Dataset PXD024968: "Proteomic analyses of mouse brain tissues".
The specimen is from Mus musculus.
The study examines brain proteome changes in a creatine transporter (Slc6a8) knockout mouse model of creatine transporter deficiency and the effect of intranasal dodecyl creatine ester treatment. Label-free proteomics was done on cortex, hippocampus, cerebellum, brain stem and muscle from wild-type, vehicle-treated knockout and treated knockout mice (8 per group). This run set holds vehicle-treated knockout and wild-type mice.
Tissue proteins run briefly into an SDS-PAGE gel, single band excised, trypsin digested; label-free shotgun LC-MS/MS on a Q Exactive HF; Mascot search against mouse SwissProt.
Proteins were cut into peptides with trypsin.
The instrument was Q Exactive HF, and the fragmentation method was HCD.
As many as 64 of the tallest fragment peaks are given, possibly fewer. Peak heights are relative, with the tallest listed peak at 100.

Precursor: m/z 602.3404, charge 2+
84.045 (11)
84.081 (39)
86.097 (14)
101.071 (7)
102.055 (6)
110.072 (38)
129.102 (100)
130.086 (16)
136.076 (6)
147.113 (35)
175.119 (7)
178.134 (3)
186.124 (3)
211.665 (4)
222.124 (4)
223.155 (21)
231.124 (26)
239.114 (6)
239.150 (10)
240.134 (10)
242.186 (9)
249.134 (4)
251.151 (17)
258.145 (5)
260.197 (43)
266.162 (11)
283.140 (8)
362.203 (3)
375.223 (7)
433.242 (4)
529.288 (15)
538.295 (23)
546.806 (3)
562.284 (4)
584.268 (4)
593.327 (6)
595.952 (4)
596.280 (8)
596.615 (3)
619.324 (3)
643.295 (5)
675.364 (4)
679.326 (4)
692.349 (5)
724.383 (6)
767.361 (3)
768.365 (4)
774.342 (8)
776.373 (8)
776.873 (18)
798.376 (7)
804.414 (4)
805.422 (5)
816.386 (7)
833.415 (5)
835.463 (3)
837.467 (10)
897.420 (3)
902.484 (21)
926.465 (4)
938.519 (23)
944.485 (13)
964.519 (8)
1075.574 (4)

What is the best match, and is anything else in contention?
1. KHTLSYVDIK: almost certain

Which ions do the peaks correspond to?
84.081 (imm. K-NH3); 86.097 (imm. L/I); 110.072 (imm. H); 129.102 (y1-H2O); 130.086 (y1-NH3); 136.076 (imm. Y); 147.113 (y1); 242.186 (y2-H2O); 249.134 (b2-NH3); 260.197 (y2); 266.162 (b2); 375.223 (y3); 529.288 (b9++); 538.295 (y9++); 724.383 (y6); 837.467 (y7); 926.465 (b8-H2O); 938.519 (y8); 944.485 (b8); 1075.574 (y9)

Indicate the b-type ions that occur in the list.
b2, b8 and b9.

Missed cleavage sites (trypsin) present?
The number of missed sites is 1: after K1.